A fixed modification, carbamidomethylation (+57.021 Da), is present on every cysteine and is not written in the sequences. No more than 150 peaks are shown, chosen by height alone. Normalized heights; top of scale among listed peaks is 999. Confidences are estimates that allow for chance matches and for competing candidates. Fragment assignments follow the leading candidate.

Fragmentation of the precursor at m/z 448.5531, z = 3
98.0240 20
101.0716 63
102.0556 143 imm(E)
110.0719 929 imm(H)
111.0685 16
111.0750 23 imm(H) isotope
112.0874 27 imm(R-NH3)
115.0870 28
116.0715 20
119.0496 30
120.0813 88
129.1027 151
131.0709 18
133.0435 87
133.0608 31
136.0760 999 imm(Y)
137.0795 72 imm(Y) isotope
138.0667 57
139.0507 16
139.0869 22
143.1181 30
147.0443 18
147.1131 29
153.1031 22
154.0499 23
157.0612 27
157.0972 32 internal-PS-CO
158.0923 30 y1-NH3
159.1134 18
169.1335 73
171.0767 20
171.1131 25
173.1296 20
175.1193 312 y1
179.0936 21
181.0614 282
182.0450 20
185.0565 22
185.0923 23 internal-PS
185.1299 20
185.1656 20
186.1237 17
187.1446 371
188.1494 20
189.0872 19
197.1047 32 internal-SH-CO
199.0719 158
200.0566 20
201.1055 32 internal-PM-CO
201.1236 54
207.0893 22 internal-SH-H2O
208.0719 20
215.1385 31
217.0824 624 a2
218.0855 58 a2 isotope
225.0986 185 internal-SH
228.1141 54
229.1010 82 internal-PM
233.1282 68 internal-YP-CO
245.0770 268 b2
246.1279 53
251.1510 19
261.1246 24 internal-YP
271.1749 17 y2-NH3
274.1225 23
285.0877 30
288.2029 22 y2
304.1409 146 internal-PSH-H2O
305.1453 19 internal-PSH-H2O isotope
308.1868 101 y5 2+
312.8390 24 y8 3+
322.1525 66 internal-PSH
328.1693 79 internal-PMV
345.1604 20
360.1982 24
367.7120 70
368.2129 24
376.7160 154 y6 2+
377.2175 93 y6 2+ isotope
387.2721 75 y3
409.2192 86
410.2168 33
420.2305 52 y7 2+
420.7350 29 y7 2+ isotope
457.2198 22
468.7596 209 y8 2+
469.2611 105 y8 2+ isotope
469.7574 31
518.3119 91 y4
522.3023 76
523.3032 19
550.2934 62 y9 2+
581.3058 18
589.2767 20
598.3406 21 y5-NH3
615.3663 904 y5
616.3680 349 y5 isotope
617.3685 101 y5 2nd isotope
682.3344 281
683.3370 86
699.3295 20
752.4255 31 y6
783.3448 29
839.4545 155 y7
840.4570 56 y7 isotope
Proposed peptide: DEYPSHPMVLR (prob. 99%)
Intensity explained: 69% | Bonds covered: 9 of 10 | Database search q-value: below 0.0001 | Protein match: Cell surface hyaluronidase (Cemip2, Q5FWI3) | Protein positions: 1013-1023 | Precursor neutral mass: 1342.637 Da | Order not shown by the fragments: D1-E2

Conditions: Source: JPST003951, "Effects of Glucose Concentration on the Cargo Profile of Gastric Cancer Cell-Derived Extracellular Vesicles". Sample origin: Mus musculus. Sample details: strain: GAN-KP gastric cancer cells; material: extracellular vesicles from conditioned medium. Proteins were subjected to digestion with trypsin. Instrument used: Q Exactive.